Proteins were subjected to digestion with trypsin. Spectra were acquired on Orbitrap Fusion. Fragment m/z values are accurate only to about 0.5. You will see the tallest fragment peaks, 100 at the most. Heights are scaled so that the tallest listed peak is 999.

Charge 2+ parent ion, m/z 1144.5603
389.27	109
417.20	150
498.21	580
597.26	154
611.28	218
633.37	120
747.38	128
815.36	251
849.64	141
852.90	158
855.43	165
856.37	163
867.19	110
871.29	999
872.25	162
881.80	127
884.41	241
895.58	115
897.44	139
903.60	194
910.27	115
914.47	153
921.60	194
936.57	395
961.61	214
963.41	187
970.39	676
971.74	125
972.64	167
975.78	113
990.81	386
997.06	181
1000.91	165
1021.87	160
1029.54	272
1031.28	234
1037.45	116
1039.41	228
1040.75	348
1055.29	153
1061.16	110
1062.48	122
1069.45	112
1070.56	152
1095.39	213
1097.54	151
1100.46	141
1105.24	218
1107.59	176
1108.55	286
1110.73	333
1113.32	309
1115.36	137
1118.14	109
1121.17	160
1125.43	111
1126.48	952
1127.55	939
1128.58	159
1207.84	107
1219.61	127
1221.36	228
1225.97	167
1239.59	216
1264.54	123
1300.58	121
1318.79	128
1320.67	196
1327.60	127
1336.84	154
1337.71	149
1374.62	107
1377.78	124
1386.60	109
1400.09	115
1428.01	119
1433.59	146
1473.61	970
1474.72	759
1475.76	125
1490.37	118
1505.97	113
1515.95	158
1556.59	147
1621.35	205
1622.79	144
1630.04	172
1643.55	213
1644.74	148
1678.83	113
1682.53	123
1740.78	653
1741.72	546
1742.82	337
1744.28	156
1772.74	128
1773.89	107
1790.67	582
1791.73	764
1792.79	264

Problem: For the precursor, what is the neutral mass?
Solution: The neutral mass is 2287.106 Da, from (m/z − 1.00728) × 2.

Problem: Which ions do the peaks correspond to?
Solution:
b4	417.20
y4	498.21
y5	611.28
b8	815.36
y7	855.43
y16++	871.29
b9-H2O	884.41
y17++	936.57
y8	970.39
y18++	1000.91
y9	1069.45
y10	1126.48
b12	1219.61
y11	1239.59
b13-H2O	1300.58
y12	1386.60
b14	1433.59
y13	1473.61
y13 M+1	1474.72
y16	1740.78
y16 M+1	1741.72
b17-H2O	1772.74
b17-H2O M+1	1773.89
b17	1790.67
b17 M+1	1791.73

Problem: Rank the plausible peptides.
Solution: {"SSLEMPGISFLGVDDELPPER": 0.99}

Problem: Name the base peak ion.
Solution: The peak at m/z 871.29 comes from y16++, that is, the last 16 residues (PGISFLGVDDELPPER), charge 2+.